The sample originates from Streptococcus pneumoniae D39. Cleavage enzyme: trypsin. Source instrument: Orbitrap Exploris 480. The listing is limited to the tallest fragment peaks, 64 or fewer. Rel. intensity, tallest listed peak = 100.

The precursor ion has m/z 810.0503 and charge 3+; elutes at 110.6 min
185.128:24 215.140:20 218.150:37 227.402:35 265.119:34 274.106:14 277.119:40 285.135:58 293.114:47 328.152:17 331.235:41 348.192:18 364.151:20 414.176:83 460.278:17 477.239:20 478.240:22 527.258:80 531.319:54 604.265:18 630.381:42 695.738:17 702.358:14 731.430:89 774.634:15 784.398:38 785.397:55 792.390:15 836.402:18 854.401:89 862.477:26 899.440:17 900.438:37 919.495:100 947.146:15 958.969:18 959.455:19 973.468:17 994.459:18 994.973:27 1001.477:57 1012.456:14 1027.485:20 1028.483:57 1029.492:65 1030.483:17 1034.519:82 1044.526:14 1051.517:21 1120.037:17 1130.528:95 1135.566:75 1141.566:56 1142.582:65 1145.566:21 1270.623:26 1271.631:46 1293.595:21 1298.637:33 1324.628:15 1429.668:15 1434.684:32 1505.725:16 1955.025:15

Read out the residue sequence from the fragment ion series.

The neutral mass calculated from the precursor m/z 810.0503 and charge 3+ is 2427.129 Da.

Beginning at water plus a proton (19.018), read the y ions from the C-terminus:
y2 218.150: +199.132 = a mass that would fit A + K
y3 331.235: +113.085 = L/I
y4 460.278: +129.043 = E
y5 531.319: +71.041 = A
y6 630.381: +99.062 = V
y7 731.430: +101.049 = T
y8 862.477: +131.047 = M
y9 919.495: +57.018 = G
y10 1034.519: +115.024 = D
y11 1135.566: +101.047 = T
y12 1298.637: +163.071 = Y
Final y -> MH+: 1129.50 = a stretch that the mass alone does not identify

b series, N-terminal end first, starting from the mass of a proton (1.007):
b2 285.135: +284.128 = a mass that would fit F + H
b3 414.176: +129.041 = E
b4 527.258: +113.082 = L/I
b(n) 854.401: +327.143 = a stretch that the mass alone does not identify
b(n) 1001.477: +147.076 = F
b(n) 1130.528: +129.051 = E
b(n) 1293.595: +163.067 = Y

Partial sequence: (284.128 Da)EL(327.143 Da)FEYTDGMTVAEL(199.132 Da). Read L as L or I.

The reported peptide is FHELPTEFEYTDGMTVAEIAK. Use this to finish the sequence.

FH accounts for the 284.128 gap (calc. 284.127).
PTE accounts for the 327.143 gap (calc. 327.143).
AK accounts for the 199.132 gap (calc. 199.132).
Its calculated mass is 2427.130 Da, and the precursor gives 2427.129.

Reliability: almost certain, 99%
Ion assignments:
- y9, 919.495
- b9, 1130.528
- y7, 731.430
- b7, 854.401
- b3, 414.176
- y10, 1034.519
- b4, 527.258
- y11, 1135.566
- b2, 285.135
- b8, 1001.477
- y5, 531.319
- EY internal, 293.114
- y6, 630.381
- y3, 331.235
- EF internal, 277.119
- y2, 218.150
- YT internal, 265.119
- y12, 1298.637
- y8, 862.477
- IA internal, 185.128
- b10, 1293.595
- b7-18, 836.402
- PTEFE internal, 604.265
- y4, 460.278
- PTE internal, 328.152
- TDG internal, 274.106